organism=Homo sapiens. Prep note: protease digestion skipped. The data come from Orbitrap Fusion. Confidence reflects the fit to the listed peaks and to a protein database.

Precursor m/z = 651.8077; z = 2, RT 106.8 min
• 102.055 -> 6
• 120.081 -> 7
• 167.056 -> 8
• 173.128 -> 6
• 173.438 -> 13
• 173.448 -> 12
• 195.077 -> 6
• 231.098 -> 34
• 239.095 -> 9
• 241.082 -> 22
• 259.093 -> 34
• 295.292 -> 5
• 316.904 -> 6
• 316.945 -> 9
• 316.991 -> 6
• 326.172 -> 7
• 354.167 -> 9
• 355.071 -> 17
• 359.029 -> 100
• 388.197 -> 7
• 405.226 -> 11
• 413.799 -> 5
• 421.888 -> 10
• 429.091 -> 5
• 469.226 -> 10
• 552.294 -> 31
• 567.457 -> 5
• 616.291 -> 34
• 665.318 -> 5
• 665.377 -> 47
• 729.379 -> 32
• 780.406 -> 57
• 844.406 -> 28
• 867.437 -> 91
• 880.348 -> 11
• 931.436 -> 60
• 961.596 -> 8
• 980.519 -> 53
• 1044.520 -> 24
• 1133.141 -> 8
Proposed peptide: EELSDLFRM[+15.9949]F
Match confidence: secure
Calculated mass: 1301.5962 Da | Error: +3.6 ppm | Intensity explained: 69% | Cleavages seen: 6 of 9 | Source protein: Troponin C, slow skeletal and cardiac muscles (TNNC1, P63316) | Residues: 95-104
Marked peaks:
| m/z | ion |
|---|---|
| 867.437 | y7-64 |
| 931.436 | y7 |
| 780.406 | y6-64 |
| 980.519 | y8-64 |
| 665.377 | y5-64 |
| 231.098 | a2 |
| 616.291 | y4 |
| 259.093 | b2 |
| 729.379 | y5 |
| 552.294 | y4-64 |
| 844.406 | y6 |
| 1044.520 | y8 |
| 241.082 | b2-18 |
| 405.226 | y3-64 |
| 469.226 | y3 |
| 354.167 | b3-18 |
| 120.081 | imm. F |
| 102.055 | a1 |